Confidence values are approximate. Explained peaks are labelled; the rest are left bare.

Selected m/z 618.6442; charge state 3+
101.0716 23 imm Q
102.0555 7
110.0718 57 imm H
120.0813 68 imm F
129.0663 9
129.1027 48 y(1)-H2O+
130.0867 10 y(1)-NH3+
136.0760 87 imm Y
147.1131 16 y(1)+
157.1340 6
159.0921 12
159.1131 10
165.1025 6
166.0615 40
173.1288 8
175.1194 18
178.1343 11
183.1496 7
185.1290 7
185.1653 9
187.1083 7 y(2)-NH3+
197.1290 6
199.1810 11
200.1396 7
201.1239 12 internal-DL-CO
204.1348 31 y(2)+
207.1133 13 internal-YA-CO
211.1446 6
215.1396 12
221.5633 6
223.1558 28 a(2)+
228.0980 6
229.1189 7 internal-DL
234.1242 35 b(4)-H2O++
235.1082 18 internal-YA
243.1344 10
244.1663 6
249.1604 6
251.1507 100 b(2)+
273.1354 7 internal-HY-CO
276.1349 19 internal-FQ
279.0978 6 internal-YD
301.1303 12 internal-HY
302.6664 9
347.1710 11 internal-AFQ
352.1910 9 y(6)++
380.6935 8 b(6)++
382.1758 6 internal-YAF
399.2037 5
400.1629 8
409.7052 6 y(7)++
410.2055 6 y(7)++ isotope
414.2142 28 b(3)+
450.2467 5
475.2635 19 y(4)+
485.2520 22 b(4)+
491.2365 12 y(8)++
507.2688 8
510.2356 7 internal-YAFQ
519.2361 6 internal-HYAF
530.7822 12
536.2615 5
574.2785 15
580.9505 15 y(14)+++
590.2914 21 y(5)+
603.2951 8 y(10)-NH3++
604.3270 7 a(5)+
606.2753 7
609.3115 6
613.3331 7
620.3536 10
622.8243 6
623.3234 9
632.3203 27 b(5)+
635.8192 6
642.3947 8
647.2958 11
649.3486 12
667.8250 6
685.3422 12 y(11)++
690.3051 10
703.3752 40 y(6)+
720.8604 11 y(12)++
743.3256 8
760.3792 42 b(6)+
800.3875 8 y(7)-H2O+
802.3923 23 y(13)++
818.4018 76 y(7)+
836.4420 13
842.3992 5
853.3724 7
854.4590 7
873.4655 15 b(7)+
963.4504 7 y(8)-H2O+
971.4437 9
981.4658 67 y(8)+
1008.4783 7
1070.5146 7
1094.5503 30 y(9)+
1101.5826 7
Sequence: LHYAFQLYDLDRDGK
ID confidence: 99%
PTMs: none
Elemental formula: C85H124N22O25
Monoisotopic mass: 1852.9108 Da
Precursor error: -0.0 ppm
Matched intensity: 71%
Measured neutral mass: 1852.911 Da
Stretches of unproven order: R12-D13

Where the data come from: The biological source of the sample is Homo sapiens. Experimental condition: material: bladder tissue; method: LC-MS/MS, Q Exactive HF. enzyme=trypsin. Frag. method: HCD.